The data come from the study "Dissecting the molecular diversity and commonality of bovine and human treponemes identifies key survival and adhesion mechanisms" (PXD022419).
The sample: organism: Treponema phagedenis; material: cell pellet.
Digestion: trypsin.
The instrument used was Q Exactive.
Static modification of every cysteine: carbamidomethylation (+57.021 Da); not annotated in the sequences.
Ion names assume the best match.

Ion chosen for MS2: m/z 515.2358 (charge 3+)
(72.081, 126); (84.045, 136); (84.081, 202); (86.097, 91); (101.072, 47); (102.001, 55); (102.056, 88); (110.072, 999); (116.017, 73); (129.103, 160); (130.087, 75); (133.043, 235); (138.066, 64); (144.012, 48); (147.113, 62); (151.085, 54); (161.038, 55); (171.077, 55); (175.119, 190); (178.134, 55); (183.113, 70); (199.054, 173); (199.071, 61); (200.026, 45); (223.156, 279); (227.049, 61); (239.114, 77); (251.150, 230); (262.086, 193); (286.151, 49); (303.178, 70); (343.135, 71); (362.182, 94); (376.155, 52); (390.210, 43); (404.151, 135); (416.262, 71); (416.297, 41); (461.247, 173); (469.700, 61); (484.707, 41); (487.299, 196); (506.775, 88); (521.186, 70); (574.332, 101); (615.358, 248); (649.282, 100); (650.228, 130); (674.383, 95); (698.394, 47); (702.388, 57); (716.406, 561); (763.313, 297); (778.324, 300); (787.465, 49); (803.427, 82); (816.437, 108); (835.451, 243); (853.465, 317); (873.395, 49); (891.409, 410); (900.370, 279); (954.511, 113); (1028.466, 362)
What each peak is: imm(E-H2O) (84.045), imm(L/I) (86.097), imm(Q) (101.072), imm(E) (102.056), imm(H) (110.072), a1 (133.043), y1 (175.119), a2 (262.086), y2-NH3 (286.151), y2 (303.178), y3 (416.262), y4 (487.299), y5 (615.358), y6-H2O (698.394), y6 (716.406), y7-H2O (835.451), y7 (853.465), y8 (954.511)
Peptide matches:
* CEGNETHTQALQR, very high
PTMs: only the fixed ones | Molecular formula: C60H98N22O24S | Matched intensity: 42% | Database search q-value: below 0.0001 | Protein: 8-oxo-dGTP diphosphatase (FUT82_08470, A0A0B7GYF1) | Measured neutral mass: 1542.686 Da | Order not fixed by the main ion series: C1-E5
Probably mixed in: VNNQIASQR (2+), giving y3 (390.210), y4 (461.247), y5 (574.332), y6 (702.388), y7 (816.437)